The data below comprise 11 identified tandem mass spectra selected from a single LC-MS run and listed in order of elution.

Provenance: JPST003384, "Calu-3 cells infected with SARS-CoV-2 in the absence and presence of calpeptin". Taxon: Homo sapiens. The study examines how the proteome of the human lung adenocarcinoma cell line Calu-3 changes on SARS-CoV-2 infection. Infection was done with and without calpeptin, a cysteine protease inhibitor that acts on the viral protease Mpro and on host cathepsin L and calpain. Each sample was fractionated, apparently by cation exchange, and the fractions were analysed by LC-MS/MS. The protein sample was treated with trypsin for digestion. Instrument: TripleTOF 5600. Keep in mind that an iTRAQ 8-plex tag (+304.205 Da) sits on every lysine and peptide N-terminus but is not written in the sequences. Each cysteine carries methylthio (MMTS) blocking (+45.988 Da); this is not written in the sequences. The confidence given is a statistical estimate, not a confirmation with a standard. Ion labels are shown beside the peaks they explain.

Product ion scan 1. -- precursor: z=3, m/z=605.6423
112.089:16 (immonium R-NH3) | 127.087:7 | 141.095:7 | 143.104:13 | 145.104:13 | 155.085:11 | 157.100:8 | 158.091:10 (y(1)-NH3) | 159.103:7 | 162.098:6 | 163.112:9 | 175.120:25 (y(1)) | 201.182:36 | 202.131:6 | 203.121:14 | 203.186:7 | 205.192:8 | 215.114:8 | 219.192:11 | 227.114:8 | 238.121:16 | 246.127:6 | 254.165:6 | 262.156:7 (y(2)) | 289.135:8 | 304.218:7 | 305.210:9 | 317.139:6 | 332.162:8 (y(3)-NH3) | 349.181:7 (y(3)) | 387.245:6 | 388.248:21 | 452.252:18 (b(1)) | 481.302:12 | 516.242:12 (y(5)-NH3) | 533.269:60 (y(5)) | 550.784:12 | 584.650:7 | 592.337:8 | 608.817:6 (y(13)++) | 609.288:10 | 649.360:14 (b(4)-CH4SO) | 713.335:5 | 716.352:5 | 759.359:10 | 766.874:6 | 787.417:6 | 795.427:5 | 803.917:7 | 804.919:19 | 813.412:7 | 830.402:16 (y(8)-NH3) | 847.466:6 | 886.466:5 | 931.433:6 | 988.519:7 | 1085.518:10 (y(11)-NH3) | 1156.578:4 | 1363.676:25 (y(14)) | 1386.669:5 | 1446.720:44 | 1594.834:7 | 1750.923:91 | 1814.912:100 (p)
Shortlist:
#1 M(+15.99)FGGPGTASRPSSSR (90%)
Elemental formula: C68[13C]7H123N24[15N]O25S | Order taken from the database: G3-R10, P11-S12

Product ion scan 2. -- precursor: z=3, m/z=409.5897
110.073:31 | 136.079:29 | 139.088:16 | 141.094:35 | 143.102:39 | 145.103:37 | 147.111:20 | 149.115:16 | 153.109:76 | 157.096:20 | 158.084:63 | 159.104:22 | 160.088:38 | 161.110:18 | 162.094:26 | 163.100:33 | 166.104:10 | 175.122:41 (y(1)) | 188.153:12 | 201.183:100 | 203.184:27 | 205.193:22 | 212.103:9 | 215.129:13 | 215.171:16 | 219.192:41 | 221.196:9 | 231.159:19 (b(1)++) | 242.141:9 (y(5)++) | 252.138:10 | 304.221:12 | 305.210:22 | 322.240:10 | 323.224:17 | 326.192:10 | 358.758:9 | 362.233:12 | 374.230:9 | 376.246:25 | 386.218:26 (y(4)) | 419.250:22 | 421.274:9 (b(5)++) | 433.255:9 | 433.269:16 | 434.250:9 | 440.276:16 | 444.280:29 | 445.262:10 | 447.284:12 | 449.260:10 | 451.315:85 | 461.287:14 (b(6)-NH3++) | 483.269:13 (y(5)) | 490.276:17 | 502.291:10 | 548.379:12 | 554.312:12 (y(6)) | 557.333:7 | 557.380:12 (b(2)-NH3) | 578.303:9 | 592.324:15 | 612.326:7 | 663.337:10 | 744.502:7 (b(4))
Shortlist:
#1 RIVAPPGGR (90%)
Elemental formula: C47[13C]7H95N18[15N]O13 | Order taken from the database: I2-V3, P6-G8

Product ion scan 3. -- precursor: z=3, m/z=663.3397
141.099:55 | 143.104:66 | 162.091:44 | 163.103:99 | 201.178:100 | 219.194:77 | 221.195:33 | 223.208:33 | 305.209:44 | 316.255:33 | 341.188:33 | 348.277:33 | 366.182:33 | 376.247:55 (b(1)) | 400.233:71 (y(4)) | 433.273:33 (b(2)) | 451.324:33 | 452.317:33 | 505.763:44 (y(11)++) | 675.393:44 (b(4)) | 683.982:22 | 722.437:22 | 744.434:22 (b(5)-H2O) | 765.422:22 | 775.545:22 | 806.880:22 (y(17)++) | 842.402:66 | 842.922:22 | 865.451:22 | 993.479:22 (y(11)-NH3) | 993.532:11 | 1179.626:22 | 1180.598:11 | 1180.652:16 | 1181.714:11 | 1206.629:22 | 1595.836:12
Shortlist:
#1 AGLESSEGGGGPERPGAR (90%)
Elemental formula: C74[13C]7H134N27[15N]O30 | Order taken from the database: L3-E4, S5-E7, G8-R14, P15-R18

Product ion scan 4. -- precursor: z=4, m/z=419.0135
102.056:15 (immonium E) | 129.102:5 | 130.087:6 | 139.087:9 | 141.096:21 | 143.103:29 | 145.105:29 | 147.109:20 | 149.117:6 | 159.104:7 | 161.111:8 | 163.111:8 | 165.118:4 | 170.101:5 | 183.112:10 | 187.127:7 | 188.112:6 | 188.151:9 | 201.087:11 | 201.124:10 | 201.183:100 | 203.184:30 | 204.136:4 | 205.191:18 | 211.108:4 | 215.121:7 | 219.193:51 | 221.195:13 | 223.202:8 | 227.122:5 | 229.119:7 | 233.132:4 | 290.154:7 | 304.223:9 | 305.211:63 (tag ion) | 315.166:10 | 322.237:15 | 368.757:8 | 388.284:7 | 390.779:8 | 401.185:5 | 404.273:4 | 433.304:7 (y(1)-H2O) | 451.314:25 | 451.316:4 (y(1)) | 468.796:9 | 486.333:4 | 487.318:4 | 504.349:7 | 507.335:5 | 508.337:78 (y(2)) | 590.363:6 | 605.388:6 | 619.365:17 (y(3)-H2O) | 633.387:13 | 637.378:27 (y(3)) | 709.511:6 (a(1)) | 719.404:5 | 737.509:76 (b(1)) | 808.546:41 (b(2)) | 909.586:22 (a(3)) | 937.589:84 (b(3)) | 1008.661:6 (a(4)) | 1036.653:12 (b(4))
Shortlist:
#1 KAEVEGK (99%)
Elemental formula: C53[13C]21H129N18[15N]3O21 | Order taken from the database: none

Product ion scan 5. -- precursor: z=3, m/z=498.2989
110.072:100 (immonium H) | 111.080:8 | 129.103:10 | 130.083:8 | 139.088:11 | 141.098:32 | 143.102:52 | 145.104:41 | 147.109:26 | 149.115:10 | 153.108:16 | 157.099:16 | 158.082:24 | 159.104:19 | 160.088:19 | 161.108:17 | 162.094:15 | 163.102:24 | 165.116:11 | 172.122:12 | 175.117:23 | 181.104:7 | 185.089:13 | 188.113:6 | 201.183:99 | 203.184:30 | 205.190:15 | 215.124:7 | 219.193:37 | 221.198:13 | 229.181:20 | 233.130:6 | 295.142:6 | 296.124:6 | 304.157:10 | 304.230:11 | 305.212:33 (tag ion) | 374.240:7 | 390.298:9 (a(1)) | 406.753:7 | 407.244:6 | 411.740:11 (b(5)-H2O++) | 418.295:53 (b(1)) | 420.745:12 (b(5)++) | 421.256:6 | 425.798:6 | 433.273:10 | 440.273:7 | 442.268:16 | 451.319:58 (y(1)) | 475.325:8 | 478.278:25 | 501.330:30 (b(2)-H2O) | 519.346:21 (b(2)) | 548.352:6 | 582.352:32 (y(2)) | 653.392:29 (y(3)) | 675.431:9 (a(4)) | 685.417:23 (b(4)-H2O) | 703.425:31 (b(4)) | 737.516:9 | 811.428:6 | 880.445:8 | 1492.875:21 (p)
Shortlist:
#1 ITPSHAMK (99%)
Elemental formula: C52[13C]14H113N17[15N]2O17S | Order taken from the database: P3-S4

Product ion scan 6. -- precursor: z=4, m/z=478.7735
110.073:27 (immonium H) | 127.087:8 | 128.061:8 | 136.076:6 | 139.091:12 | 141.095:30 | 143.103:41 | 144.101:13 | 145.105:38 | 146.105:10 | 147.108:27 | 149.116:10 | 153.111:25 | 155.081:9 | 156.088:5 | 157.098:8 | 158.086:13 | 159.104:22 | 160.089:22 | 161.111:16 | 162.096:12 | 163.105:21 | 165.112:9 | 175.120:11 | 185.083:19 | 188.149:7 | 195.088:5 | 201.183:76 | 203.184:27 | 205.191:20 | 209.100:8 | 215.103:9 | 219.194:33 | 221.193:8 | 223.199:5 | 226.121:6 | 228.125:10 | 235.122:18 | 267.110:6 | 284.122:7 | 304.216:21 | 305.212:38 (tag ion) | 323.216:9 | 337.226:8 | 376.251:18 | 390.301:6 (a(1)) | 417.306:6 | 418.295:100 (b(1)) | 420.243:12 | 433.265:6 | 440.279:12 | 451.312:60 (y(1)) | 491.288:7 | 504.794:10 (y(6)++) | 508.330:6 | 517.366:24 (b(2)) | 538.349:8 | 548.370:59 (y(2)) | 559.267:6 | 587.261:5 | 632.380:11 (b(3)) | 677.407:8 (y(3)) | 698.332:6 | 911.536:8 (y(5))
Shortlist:
#1 LVDQSGPPHEPK (99%)
Elemental formula: C71[13C]14H138N22[15N]2O25 | Order taken from the database: Q4-G6, P8-H9

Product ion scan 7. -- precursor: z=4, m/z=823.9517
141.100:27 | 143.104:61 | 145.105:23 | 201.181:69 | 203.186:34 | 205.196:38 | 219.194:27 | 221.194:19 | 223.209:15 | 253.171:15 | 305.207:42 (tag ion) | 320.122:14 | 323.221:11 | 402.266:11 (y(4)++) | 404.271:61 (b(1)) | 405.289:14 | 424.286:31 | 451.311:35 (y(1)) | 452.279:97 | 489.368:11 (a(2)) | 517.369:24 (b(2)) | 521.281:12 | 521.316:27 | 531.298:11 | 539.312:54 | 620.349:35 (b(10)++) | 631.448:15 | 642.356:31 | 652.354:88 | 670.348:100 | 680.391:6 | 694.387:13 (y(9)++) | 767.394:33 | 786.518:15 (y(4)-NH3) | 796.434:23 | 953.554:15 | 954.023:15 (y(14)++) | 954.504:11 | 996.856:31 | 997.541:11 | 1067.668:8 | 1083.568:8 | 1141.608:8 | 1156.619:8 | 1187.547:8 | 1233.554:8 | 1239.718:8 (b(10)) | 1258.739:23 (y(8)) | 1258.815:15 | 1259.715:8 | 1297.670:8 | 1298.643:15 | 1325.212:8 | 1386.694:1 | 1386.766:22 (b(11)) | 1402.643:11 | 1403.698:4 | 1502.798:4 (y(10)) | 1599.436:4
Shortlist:
#1 VLRPPGGGSNFSLGFDEPTEQPVRK (90%)
Elemental formula: C133[13C]14H234N40[15N]2O43 | Order taken from the database: R3-N10, S12-F15, P18-Q21, P22-R24

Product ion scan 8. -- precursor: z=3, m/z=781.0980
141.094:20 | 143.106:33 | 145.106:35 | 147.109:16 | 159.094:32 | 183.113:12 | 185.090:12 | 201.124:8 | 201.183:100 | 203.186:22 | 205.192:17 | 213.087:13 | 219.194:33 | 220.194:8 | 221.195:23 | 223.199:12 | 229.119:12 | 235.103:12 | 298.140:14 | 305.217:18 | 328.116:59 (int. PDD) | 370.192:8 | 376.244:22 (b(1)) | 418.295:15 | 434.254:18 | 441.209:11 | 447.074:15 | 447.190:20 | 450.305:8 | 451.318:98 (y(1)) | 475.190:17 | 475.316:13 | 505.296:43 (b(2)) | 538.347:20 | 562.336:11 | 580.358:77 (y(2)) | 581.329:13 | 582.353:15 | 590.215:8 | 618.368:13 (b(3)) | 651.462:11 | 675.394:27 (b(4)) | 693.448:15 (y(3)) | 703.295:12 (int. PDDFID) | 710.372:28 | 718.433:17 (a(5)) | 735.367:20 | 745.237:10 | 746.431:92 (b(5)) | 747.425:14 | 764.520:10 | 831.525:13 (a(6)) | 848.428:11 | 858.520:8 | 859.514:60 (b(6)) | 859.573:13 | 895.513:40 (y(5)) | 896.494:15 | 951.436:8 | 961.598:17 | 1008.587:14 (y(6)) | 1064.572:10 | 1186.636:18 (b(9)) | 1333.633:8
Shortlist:
#1 AELGALPDDFIDSLEK (99%)
Elemental formula: C91[13C]14H169N23[15N]2O34 | Order taken from the database: P7-D9, D12-S13

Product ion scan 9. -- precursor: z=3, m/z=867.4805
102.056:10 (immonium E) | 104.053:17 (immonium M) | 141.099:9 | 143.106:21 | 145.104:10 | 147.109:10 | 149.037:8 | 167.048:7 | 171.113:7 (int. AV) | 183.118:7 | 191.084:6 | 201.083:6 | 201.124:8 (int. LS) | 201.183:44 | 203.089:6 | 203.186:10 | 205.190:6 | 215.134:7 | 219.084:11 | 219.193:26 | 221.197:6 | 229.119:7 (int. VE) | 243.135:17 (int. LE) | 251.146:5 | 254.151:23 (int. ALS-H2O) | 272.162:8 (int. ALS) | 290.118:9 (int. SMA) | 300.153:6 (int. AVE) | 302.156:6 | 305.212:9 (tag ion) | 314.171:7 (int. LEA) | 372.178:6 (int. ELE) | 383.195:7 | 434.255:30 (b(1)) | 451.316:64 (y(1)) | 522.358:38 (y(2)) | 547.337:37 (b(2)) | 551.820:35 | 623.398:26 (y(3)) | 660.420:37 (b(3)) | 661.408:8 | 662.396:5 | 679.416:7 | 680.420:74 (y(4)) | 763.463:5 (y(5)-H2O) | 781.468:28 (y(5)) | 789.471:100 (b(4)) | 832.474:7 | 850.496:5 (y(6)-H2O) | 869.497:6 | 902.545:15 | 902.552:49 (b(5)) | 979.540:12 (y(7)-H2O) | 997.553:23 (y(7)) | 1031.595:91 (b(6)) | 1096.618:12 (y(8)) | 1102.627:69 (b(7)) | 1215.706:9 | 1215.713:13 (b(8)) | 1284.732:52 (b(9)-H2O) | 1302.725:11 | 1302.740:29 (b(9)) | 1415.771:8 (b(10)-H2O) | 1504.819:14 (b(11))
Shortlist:
#1 ELLELEALSMAVESTGTAK (99%)
Elemental formula: C99[13C]14H194N26[15N]2O38S | Order taken from the database: M10-A11, E13-S14

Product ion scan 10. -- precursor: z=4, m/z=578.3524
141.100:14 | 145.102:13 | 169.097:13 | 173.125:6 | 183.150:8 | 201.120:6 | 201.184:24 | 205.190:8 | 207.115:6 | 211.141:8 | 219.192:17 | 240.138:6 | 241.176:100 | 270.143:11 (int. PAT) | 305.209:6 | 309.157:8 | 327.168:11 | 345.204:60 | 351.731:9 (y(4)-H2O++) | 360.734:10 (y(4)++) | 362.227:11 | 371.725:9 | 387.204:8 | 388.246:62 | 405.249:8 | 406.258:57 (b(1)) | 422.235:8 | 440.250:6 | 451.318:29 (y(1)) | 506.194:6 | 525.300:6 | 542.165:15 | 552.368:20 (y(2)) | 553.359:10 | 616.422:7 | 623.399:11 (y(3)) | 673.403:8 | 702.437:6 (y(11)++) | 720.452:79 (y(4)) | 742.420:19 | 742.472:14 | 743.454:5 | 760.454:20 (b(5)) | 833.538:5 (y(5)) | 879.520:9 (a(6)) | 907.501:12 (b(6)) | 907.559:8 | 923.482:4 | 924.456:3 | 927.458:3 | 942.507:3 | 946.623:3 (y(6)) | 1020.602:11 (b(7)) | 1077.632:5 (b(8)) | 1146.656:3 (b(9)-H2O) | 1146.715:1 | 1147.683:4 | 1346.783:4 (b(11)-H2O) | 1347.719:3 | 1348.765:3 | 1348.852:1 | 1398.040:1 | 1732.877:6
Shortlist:
#1 TPIGSFLGSLSLLPATK (99%)
Elemental formula: C93[13C]14H180N24[15N]2O29 | Order taken from the database: P2-S5, S9-S11

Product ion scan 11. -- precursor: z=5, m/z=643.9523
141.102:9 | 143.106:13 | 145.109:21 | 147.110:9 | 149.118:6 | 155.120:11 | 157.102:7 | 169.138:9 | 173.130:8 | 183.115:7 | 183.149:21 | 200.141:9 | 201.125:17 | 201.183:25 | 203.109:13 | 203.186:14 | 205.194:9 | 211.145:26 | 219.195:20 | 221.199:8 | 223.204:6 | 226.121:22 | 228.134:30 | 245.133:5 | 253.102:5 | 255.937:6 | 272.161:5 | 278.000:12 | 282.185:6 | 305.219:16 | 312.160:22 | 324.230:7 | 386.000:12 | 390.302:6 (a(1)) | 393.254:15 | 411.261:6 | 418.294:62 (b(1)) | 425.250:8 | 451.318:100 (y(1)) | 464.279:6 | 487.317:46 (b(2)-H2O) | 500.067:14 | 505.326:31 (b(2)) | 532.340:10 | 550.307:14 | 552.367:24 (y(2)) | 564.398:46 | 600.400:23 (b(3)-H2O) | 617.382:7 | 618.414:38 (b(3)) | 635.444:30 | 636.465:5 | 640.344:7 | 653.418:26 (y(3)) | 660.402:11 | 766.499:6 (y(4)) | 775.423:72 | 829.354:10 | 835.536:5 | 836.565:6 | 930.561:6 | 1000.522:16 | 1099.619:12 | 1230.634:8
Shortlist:
#1 ISIPVDISDSDMMLNIINSSITTK (90%)
Elemental formula: C125[13C]14H239N33[15N]2O46S2 | Order taken from the database: P4-S20